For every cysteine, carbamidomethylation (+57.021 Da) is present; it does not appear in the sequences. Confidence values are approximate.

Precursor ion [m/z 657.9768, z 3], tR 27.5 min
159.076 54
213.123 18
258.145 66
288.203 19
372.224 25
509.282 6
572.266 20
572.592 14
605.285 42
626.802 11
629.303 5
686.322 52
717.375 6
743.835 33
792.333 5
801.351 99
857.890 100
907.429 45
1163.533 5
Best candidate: SAVIDDHAHGHDHAHGPAK
Est. probability: 99%
PTMs: none
Chemical formula: C83H122N30O27
Calculated mass: 1970.9096 Da
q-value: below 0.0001
Protein: Cytochrome c oxidase subunit 1 (ctaD, Q88RM5)
Location: 2-20
Precursor neutral mass: 1970.909 Da
Annotated peaks:
159.076: b2
258.145: b3
372.224: y4
509.282: y5
572.266: y16^3
605.285: y17^3
686.322: y13^2
717.375: y7
743.835: y14^2
792.333: y15-H2O^2
801.351: y15^2
857.890: y16^2
907.429: y17^2
1163.533: y11

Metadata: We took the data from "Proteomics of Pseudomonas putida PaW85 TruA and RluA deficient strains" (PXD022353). Organism of origin: Pseudomonas putida KT2440. The sample: strain: PaW85 (KT2440 isogenic); material: whole cells; genotype: wild type; medium: M9 glucose + casamino acids; time: mid-log phase. Proteins were subjected to digestion with trypsin. Spectrometer: LTQ Orbitrap XL.